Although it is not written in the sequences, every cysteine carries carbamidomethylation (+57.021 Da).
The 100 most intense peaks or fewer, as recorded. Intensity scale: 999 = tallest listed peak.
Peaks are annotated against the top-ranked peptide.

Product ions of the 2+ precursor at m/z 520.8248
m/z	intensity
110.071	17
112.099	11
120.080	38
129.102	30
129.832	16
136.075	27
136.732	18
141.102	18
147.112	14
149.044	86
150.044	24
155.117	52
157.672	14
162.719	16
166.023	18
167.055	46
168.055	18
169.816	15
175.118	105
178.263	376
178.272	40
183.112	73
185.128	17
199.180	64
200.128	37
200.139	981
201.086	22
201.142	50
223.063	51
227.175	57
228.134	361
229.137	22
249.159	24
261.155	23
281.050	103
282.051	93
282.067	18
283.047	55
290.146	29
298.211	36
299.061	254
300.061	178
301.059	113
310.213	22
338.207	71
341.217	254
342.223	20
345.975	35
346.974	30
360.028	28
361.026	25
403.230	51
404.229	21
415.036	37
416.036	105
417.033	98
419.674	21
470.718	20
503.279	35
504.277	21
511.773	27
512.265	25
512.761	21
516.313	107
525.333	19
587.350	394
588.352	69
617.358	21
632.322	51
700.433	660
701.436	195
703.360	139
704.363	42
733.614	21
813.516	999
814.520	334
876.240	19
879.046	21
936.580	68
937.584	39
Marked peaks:
y1 +R 175.118
y2 +D 290.146
y3 +I 403.230
y4 +L 516.313
y5 +A 587.350
y6 +I 700.433
y7 +I 813.516
b2 +NI 228.134
b3 +I 341.217
b5 +IA 525.333
a2 200.139
internal-IA 185.128
internal-II-CO 199.180
internal-II 227.175
internal-IIA 298.211
a2 isotope 201.142
b2 isotope 229.137
b3 isotope 342.223
y5 isotope 588.352
y6 isotope 701.436
y7 isotope 814.520
Peptide: NIIIALIDR, probability 99%
PTMs: none
Molecular formula: C47H85N13O13
Mass error: -3.8 ppm
Share of listed intensity explained: 62%
Backbone bonds with an ion: 7 of 8
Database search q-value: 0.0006
Observed mass: 1039.635 Da
Order not shown by the fragments: N1-I2

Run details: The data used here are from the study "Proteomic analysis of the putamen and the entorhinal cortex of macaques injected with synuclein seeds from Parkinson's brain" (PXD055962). Conditions of this sample: organism: Papio (baboon). Protease: trypsin. Mass spectrometer Orbitrap Fusion Lumos, fragmentation HCD.